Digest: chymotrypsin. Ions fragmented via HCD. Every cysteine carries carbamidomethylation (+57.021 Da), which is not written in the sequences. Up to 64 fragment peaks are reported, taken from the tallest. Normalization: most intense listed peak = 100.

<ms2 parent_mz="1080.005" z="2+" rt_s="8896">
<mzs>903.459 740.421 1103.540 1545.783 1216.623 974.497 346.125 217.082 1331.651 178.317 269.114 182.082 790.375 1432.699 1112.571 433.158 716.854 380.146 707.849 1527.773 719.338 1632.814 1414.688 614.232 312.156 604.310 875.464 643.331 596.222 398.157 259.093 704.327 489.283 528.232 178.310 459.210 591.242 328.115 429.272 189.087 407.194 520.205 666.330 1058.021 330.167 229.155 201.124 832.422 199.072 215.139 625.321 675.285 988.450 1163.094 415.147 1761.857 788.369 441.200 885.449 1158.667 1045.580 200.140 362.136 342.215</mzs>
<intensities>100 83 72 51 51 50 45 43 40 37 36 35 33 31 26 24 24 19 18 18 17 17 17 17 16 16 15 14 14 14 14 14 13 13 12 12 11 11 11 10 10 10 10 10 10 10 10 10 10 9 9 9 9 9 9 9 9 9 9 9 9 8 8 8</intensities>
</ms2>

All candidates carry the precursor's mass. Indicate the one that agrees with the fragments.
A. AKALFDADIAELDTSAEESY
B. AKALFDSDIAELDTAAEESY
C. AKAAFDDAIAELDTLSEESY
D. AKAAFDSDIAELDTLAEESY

C: AKAAFDDAIAELDTLSEESY. Matches among the b and y ions: 7 for A, 6 for B, 21 for C and 9 for D.

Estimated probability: 99%
Marked peaks: 182.08 [y1], 189.09 [internal DT-CO], 199.07 [internal DT-H2O], 200.14 [b2], 201.12 [internal LS], 215.14 [internal TL], 217.08 [internal DT], 259.09 [internal EE], 269.11 [y2], 312.16 [internal LDT-H2O], 328.12 [internal SEE-H2O], 330.17 [internal LDT], 342.22 [b4], 346.13 [internal SEE], 380.15 [y3-H2O], 398.16 [y3], 433.16 [internal SEES], 459.21 [internal ELDT], 489.28 [b5], 596.22 [y5-H2O], 604.31 [b6], 614.23 [y5], 666.33 [b13^2+], 707.85 [b14-H2O^2+], 716.85 [b14^2+], 719.34 [b7], 790.38 [b8], 875.46 [a9], 885.45 [b9-H2O], 903.46 [b9], 974.50 [b10], 1103.54 [b11], 1216.62 [b12], 1331.65 [b13], 1414.69 [b14-H2O], 1432.70 [b14], 1527.77 [b15-H2O], 1545.78 [b15], 1632.81 [b16], 1761.86 [b17]